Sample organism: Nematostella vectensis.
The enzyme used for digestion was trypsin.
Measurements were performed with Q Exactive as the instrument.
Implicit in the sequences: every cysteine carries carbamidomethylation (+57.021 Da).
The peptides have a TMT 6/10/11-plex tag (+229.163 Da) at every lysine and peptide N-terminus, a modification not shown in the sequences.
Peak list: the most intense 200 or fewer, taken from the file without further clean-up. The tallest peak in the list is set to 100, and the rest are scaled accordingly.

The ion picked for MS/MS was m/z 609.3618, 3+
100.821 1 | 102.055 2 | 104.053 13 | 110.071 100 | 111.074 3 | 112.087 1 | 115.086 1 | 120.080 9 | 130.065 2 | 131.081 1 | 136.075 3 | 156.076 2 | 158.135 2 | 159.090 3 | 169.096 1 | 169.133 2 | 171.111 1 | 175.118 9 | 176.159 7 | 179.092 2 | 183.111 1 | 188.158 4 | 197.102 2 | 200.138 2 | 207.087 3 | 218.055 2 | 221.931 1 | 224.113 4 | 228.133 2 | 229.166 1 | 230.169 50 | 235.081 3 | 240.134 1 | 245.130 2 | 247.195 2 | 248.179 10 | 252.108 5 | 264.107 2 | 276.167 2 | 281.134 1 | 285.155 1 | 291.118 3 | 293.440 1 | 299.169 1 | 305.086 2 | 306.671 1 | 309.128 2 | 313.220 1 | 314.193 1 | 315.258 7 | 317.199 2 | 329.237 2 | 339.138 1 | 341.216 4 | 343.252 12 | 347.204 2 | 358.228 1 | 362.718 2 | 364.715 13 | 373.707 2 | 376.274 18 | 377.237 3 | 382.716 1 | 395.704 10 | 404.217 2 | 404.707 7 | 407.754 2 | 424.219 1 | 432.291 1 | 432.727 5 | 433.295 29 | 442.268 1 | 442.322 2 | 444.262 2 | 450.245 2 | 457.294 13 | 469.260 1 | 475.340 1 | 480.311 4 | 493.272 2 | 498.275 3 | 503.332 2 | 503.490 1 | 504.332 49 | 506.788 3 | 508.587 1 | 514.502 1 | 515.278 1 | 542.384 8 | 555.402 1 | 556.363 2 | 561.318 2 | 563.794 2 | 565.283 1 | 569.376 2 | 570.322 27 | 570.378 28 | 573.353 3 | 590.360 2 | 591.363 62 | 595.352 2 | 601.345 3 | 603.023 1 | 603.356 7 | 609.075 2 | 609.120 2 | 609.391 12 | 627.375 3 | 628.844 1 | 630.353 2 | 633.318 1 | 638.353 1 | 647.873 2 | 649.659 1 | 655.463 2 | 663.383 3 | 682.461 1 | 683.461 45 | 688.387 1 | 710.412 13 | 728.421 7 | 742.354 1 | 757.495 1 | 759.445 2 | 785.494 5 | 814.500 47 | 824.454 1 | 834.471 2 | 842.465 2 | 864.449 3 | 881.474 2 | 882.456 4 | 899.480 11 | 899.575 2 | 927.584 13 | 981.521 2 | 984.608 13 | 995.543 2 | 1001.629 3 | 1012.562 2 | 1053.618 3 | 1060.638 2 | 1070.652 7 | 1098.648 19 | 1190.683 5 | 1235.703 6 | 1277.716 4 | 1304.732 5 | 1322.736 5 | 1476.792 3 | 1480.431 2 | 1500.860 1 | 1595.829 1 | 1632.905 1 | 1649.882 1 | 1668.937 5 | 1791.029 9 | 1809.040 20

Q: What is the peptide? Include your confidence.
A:
1. INLLMIGNHSAGK (prob. 0.99)

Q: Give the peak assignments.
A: 376.27 (y1+), 433.30 (y2+), 504.33 (y3+), 591.36 (y4+), 728.42 (y5+), 364.72 (y5++), 842.47 (y6+), 899.48 (y7+), 450.25 (y7++), 1012.56 (y8+), 506.79 (y8++), 628.84 (y10++), 343.25 (b1+), 457.29 (b2+), 570.38 (b3+), 683.46 (b4+), 814.50 (b5+), 927.58 (b6+), 984.61 (b7+), 1098.65 (b8+), 1235.70 (b9+), 1322.74 (b10+), 573.35 (y4-H2O+), 710.41 (y5-H2O+), 824.45 (y6-H2O+), 881.47 (y7-H2O+), 882.46 (y7-NH3+), 995.54 (y8-NH3+), 498.28 (y8-NH3++), 563.79 (y9-NH3++), 1304.73 (b10-H2O+), 688.39 (b11-H2O++), 315.26 (a1+), 542.38 (a3+), 655.46 (a4+), 1070.65 (a8+), 603.36 (prec-H2O+++), 171.11 (int. IG), 200.14 (int. NL-CO), 224.11 (int. NH-CO), 228.13 (int. NL), 245.13 (int. LM), 252.11 (int. NH), 285.16 (int. IGN), 309.13 (int. GNH), 339.14 (int. NHS), 341.22 (int. NLL), 104.05 (immonium M), 110.07 (immonium H), 230.17 (cleaved tag), 111.07 (immonium H isotope)

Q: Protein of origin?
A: Dynamin N-terminal domain-containing protein (NEMVEDRAFT_v1g171246, A7SJH7), residues 57 to 69.